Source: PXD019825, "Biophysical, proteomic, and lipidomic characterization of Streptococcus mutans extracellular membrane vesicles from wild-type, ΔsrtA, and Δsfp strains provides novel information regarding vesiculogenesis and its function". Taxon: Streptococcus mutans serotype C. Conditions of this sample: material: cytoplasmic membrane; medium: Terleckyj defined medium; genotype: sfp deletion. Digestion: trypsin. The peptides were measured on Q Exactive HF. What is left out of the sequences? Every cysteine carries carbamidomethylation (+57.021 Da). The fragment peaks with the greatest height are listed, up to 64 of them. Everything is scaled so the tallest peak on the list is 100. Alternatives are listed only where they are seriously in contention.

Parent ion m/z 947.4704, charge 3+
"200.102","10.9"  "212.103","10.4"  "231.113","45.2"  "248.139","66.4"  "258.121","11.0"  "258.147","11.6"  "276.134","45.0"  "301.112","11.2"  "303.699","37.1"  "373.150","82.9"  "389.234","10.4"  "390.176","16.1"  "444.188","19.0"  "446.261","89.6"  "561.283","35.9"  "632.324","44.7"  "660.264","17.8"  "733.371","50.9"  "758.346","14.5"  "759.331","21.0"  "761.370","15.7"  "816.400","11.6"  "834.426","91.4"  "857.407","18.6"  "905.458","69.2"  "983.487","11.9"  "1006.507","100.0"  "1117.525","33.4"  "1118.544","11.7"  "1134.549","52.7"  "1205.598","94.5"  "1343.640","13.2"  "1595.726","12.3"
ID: QFNATDVVKLEDFQAQTATTADGIEK
Probability correct: 99%
Modifications: none; Molecular formula: C123H194N32O45; Intensity explained: 89%; Bond coverage: 14 of 25; From protein: Phosphoglucomutase (IGS65_002860, A0AAX1K4R5)
What each peak is: y10 1006.51; y12 1205.60; y8 834.43; y4 446.26; b3-NH3 373.15; y9 905.46; a2 248.14; y11 1134.55; y7 733.37; b2 276.13; y6 632.32; y5 561.28; y11-NH3 1117.53; b7-NH3 759.33; b4-NH3 444.19; b8-H2O 857.41; b6-NH3 660.26; b3 390.18; b7-H2O 758.35; b12-NH3 1343.64; y15 1595.73; y18^2 983.49; y8-H2O 816.40; y2-H2O 258.15; b2-H2O 258.12; int. QA 200.10; y3 389.23